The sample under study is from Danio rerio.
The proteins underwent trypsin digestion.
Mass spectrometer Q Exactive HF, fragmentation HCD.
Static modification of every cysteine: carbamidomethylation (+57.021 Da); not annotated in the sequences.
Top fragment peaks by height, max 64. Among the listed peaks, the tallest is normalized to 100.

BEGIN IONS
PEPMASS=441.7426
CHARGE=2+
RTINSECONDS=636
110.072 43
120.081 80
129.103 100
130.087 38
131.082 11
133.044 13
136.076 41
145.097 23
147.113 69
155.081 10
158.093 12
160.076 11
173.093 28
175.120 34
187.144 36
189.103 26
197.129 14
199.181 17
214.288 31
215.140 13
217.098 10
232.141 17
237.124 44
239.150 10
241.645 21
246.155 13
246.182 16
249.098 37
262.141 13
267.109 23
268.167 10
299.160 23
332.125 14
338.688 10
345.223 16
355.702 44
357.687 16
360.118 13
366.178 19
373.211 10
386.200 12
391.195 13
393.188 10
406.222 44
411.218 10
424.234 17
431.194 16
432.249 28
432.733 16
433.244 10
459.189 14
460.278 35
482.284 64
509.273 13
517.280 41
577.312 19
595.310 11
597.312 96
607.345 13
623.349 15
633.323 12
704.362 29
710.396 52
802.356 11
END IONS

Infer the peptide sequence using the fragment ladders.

Converting the precursor at m/z 441.7426 (2+) to neutral mass gives 881.471 Da.

In the y series, reading runs from the C-terminus and begins at water plus a proton (19.018):
y1 175.120: +156.102 = R
y2 232.141: +57.021 = G
y3 345.223: +113.082 = L/I
y4 482.284: +137.061 = H
y5 597.312: +115.028 = D
y6 710.396: +113.084 = L/I
Between the last y ion and the whole peptide (MH+): 172.08 = maybe A + T; order not shown

Combined: <gap 172.08>LDHLGR. These steps give only the mass of each gap. Any L could be I.

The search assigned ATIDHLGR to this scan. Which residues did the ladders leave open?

172.08 = AT (calculated 172.085)
The peptide's calculated mass is 881.472 Da.

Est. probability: 99%
Fragment annotation:
| m/z | ion |
|---|---|
| 175.120 | y1 |
| 232.141 | y2 |
| 345.223 | y3 |
| 482.284 | y4 |
| 241.645 | y4++ |
| 597.312 | y5 |
| 299.160 | y5++ |
| 710.396 | y6 |
| 355.702 | y6++ |
| 406.222 | y7++ |
| 173.093 | b2 |
| 158.093 | y1-NH3 |
| 155.081 | b2-H2O |
| 268.167 | b3-H2O |
| 145.097 | a2 |
| 366.178 | internal IDH |
| 110.072 | H immonium |